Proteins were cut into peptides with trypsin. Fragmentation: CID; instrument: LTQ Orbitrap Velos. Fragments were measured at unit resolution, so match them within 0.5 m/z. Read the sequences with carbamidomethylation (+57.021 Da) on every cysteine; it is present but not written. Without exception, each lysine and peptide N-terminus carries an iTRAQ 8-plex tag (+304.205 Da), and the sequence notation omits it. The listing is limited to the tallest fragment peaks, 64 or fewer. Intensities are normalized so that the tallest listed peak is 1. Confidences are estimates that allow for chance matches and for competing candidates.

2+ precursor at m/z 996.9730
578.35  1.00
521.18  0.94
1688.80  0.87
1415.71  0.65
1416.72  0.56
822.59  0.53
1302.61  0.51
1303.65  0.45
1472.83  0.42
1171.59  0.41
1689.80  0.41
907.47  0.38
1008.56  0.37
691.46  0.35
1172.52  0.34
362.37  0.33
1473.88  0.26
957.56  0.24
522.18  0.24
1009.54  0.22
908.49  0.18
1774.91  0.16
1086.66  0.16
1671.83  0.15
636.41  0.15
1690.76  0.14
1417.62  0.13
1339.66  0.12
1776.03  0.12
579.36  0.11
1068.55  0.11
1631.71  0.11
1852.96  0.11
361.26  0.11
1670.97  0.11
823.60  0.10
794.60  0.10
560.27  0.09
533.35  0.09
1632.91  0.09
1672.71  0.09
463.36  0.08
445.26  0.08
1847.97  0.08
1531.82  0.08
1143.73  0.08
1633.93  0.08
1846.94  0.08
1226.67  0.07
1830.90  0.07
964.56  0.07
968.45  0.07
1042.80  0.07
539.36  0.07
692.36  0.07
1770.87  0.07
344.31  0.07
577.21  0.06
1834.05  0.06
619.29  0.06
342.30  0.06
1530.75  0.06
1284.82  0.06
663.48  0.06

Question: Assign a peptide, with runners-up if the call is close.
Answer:
1) GTDIMYTGTLDCWR [99%]

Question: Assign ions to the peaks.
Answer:
mz,ion
578.35,b3
521.18,y3
1415.71,y11
1416.72,y11 isotope
822.59,b5
1302.61,y10
1303.65,y10 isotope
1472.83,b11
1171.59,y9
907.47,y7
1008.56,y8
691.46,b4
1172.52,y9 isotope
362.37,b1
1473.88,b11 isotope
957.56,a6
522.18,y3 isotope
1009.54,y8 isotope
908.49,y7 isotope
1086.66,b7
636.41,y4
1339.66,b10-H2O
579.36,b3 isotope
1068.55,b7-H2O
1631.71,y13
361.26,y2
823.60,b5 isotope
794.60,a5
560.27,b3-H2O
463.36,b2
445.26,b2-H2O or y7-H2O(2+)
1143.73,b8
1226.67,b9-H2O
968.45,b6-NH3
692.36,b4 isotope
344.31,y2-NH3
619.29,y4-NH3
1530.75,y12
663.48,a4

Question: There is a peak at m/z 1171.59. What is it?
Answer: What appears at m/z 1171.59 is y9, namely the last 9 residues (YTGTLDCWR), charge 1+.